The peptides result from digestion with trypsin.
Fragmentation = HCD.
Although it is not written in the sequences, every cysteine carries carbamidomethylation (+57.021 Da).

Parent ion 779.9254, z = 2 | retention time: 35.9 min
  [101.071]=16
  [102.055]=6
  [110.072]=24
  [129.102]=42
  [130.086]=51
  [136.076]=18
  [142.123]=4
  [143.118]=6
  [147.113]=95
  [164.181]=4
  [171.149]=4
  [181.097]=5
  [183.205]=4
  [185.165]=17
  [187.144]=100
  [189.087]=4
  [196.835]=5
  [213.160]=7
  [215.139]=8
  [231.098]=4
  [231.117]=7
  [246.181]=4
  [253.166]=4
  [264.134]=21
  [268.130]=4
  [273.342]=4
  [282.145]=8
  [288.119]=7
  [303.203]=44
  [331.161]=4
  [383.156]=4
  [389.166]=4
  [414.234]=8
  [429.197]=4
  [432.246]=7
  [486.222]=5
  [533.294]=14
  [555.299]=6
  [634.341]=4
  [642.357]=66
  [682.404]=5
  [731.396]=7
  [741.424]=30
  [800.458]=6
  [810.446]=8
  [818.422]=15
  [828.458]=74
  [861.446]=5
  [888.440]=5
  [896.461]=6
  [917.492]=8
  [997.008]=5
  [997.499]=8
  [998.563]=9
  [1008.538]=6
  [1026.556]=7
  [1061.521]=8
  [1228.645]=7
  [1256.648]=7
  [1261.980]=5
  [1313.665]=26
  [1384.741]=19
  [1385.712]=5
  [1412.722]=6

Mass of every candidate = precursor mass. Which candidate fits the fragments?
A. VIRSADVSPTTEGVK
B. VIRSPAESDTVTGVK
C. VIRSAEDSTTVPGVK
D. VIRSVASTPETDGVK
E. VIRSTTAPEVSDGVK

Chosen: A (VIRSADVSPTTEGVK). Ion types: b and y; matched: 16 for A, 7 for B, 7 for C, 7 for D and 7 for E.

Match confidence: near certain
Explained peaks:
147.113  y(1)
246.181  y(2)
303.203  y(3)
432.246  y(4)
533.294  y(5)
634.341  y(6)
731.396  y(7)
818.422  y(8)
917.492  y(9)
213.160  b(2)
642.357  b(6)
741.424  b(7)
828.458  b(8)
1026.556  b(10)
1256.648  b(12)
1313.665  b(13)
129.102  y(1)-H2O
130.086  y(1)-NH3
414.234  y(4)-H2O
810.446  b(8)-H2O
1008.538  b(10)-H2O
555.299  b(11)-H2O²⁺
185.165  a(2)
800.458  a(8)
998.563  a(10)
231.098  int TE
288.119  int TEG
389.166  int TTEG
429.197  int PTTE
486.222  int PTTEG
102.055  imm. E